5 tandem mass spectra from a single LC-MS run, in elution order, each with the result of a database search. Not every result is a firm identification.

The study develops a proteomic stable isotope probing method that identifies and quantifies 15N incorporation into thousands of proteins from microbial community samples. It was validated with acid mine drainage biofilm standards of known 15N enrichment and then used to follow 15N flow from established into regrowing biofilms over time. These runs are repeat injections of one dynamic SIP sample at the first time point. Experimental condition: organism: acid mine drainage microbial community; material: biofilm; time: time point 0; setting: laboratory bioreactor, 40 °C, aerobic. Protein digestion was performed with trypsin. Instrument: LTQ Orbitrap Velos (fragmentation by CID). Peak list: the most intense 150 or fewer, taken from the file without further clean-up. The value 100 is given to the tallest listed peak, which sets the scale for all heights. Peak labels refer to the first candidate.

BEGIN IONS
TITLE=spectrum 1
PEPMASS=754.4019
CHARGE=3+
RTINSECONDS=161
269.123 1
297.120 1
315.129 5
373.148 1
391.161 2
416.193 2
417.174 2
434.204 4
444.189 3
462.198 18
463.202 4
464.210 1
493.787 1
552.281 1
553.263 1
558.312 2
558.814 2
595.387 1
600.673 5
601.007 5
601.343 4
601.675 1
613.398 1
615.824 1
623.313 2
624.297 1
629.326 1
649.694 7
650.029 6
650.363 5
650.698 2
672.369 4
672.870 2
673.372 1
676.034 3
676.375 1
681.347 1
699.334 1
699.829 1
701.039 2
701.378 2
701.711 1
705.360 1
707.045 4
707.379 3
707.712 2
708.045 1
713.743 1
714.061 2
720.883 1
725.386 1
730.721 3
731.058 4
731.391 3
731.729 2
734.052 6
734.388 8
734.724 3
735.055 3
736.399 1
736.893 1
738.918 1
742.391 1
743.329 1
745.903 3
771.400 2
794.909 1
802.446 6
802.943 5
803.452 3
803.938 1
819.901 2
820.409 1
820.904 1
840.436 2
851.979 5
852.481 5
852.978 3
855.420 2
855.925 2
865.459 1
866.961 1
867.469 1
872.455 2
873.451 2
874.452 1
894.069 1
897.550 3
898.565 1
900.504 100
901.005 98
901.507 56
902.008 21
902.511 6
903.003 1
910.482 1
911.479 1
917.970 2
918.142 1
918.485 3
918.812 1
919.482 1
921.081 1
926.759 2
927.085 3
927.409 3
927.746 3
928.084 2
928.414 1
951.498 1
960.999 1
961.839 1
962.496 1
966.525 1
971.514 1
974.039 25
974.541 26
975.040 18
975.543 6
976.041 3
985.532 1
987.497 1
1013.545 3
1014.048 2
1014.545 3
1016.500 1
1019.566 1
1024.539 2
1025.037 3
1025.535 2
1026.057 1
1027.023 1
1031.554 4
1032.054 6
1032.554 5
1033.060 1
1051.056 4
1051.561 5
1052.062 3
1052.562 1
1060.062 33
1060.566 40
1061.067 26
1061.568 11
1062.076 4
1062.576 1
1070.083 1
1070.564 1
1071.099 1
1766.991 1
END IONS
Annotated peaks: 493.787 [y9++], 558.312 [y10++], 615.824 [y11++], 672.369 [y12++], 745.903 [y13++], 802.446 [y14++], 851.979 [y15++], 900.504 [y16++], 974.039 [y17++], 1060.062 [y19++], 707.045 [y19+++], 730.721 [y20+++], 315.129 [b4], 462.198 [b5], 771.400 [b8], 1031.554 [b10], 736.893 [y13-H2O++], 1051.056 [y19-H2O++], 1051.561 [y19-NH3++], 297.120 [b4-H2O], 444.189 [b5-H2O], 1013.545 [b10-H2O], 434.204 [a5], 391.161 [internal AGDF], 417.174 [internal GDFP], 463.202 [b5 13C], 558.814 [y10++ 13C], 672.870 [y12++ 13C], 673.372 [y12++ 13C2], 707.379 [y19+++ 13C], 707.712 [y19+++ 13C2], 708.045 [y19+++ 13C3], 731.058 [y20+++ 13C], 731.391 [y20+++ 13C2], 731.729 [y20+++ 13C3], 802.943 [y14++ 13C], 803.452 [y14++ 13C2], 852.481 [y15++ 13C], 852.978 [y15++ 13C2], 901.005 [y16++ 13C], 901.507 [y16++ 13C2], 902.008 [y16++ 13C3], 974.541 [y17++ 13C], 975.040 [y17++ 13C2], 975.543 [y17++ 13C3], 1014.545 [b10-H2O 13C], 1032.554 [b10 13C], 1052.062 [y19-NH3++ 13C], 1052.562 [y19-NH3++ 13C2], 1060.566 [y19++ 13C], 1061.067 [y19++ 13C2], 1061.568 [y19++ 13C3]
Sequence: AAGDFPVLFIDEAEAILGTRR
P(correct): 0.99

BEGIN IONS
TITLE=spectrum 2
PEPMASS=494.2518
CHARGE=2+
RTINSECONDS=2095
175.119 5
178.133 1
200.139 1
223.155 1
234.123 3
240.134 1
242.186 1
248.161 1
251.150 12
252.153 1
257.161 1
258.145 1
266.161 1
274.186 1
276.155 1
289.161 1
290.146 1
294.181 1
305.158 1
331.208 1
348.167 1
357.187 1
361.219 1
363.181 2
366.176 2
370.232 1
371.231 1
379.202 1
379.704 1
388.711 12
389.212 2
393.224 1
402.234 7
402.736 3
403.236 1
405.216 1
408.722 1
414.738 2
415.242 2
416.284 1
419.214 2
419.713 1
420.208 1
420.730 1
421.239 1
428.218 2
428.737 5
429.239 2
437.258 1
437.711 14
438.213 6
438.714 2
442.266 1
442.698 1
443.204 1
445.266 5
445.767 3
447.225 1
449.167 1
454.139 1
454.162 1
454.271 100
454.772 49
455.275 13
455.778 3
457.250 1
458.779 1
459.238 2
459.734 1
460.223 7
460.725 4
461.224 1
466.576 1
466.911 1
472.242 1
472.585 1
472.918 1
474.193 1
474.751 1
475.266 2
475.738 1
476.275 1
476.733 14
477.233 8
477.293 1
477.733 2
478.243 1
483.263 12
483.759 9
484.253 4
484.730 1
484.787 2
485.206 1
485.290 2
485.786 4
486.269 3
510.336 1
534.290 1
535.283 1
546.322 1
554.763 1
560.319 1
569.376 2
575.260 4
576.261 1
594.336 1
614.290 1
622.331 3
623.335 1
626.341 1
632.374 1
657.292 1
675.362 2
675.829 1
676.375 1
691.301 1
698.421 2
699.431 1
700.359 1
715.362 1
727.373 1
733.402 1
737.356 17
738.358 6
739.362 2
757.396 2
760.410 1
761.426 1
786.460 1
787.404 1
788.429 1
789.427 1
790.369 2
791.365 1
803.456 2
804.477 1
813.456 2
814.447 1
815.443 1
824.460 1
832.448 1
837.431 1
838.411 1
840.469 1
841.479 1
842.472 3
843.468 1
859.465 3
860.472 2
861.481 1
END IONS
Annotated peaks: 175.119 [y1], 274.186 [y2], 331.208 [y3], 622.331 [y5], 737.356 [y6], 437.711 [y7++], 251.150 [b2], 366.176 [b3], 657.292 [b5], 257.161 [y2-NH3], 348.167 [b3-H2O], 223.155 [a2], 252.153 [b2 13C], 438.213 [y7++ 13C], 438.714 [y7++ 13C2], 623.335 [y5 13C], 738.358 [y6 13C], 739.362 [y6 13C2]
Sequence: LHDQYGVR
P(correct): 0.85

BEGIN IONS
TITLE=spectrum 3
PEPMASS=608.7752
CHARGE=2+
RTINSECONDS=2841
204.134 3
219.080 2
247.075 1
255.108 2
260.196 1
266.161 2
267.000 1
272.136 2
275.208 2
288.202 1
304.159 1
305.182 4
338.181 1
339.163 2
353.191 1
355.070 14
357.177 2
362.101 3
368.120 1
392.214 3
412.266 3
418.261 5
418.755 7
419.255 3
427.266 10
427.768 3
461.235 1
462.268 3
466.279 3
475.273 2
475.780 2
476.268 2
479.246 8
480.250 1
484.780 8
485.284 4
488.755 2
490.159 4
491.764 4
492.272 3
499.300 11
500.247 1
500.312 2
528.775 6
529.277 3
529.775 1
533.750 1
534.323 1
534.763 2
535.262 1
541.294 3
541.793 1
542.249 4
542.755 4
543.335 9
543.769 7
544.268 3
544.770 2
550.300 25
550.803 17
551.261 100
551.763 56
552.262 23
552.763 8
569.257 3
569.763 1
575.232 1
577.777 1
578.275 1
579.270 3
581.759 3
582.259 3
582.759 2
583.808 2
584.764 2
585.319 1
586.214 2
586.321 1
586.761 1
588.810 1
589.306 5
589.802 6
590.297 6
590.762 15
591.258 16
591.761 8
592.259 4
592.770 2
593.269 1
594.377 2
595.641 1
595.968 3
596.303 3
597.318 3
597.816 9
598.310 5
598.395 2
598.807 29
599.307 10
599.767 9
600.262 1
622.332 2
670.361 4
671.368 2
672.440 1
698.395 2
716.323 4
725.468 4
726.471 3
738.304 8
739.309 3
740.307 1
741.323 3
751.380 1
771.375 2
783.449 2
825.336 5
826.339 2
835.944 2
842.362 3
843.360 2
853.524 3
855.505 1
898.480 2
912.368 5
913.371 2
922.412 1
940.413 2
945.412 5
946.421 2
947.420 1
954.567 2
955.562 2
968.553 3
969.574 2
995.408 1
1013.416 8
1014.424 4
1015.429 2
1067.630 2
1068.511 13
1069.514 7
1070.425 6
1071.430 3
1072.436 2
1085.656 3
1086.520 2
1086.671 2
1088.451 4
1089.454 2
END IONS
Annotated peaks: 204.134 [y2], 305.182 [y3], 392.214 [y4], 479.246 [y5], 741.323 [y7], 945.412 [y9], 551.261 [y10++], 272.136 [b2], 738.304 [b6], 825.336 [b7], 912.368 [b8], 1013.416 [b9], 1070.425 [b10], 461.235 [y5-H2O], 542.249 [y10-H2O++], 255.108 [b2-NH3], 995.408 [b9-H2O], 599.767 [precursor-H2O++], 480.250 [y5 13C], 542.755 [y10-H2O++ 13C], 551.763 [y10++ 13C], 552.262 [y10++ 13C2], 552.763 [y10++ 13C3], 739.309 [b6 13C], 740.307 [b6 13C2], 826.339 [b7 13C], 913.371 [b8 13C], 946.421 [y9 13C], 947.420 [y9 13C2], 1014.424 [b9 13C], 1015.429 [b9 13C2], 1071.430 [b10 13C], 1072.436 [b10 13C2]
Sequence: DRGFMMSSTGK
P(correct): 0.99

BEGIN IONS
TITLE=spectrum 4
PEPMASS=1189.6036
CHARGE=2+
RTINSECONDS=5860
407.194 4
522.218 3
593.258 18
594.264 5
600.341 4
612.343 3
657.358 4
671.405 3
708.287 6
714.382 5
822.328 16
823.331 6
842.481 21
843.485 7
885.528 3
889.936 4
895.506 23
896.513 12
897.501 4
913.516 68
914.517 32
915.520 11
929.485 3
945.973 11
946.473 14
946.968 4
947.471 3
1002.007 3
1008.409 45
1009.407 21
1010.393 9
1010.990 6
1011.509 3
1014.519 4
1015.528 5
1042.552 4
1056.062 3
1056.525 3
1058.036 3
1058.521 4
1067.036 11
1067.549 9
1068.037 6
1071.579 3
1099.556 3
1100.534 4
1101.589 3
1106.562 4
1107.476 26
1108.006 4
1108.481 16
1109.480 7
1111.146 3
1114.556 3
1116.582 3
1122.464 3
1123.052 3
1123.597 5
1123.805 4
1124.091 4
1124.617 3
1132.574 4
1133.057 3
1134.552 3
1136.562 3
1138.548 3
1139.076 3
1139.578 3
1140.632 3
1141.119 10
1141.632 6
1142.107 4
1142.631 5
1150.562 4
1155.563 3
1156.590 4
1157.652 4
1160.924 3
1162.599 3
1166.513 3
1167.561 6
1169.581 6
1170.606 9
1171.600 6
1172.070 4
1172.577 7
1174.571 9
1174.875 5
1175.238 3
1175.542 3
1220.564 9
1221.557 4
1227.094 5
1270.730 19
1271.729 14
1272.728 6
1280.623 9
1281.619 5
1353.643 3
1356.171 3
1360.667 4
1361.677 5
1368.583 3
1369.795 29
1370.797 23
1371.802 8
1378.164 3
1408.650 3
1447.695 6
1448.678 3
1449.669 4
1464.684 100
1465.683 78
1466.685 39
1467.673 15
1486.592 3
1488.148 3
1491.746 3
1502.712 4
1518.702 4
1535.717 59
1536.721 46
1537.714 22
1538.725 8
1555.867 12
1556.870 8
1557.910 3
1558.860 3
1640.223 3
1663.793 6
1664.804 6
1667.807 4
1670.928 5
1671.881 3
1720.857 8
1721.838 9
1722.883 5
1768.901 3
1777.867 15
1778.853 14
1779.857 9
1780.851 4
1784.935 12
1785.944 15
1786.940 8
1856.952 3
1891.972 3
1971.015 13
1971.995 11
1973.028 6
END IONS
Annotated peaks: nothing assigned
Sequence: unknown

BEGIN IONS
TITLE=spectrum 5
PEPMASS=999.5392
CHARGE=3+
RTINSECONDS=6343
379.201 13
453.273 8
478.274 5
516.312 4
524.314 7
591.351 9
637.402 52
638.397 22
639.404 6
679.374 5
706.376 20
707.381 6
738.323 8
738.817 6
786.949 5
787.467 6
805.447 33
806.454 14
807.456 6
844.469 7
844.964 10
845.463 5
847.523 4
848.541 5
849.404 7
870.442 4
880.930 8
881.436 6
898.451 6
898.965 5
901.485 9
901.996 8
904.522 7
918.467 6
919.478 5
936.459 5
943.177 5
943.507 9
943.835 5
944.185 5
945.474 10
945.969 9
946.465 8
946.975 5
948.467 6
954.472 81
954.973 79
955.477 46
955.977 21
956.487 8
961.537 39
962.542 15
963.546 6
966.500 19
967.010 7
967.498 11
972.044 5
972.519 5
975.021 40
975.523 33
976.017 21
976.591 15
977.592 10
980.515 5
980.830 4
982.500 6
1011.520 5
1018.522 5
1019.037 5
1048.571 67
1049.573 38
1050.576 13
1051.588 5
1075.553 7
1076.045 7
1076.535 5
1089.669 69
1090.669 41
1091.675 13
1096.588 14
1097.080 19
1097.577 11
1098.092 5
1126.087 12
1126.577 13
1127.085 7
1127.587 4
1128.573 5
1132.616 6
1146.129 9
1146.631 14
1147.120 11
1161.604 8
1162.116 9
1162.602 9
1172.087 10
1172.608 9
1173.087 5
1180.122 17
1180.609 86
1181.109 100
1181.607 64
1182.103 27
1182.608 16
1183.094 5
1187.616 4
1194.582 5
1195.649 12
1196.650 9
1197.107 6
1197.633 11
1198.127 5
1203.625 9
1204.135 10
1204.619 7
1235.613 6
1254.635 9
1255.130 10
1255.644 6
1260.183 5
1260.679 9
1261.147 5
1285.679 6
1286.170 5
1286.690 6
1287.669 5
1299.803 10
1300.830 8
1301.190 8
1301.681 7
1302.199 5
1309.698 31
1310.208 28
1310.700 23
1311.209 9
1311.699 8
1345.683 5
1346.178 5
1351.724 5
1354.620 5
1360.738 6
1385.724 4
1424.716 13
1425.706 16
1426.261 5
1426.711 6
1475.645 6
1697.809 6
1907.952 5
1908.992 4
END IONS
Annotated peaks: nothing assigned
Sequence: unassigned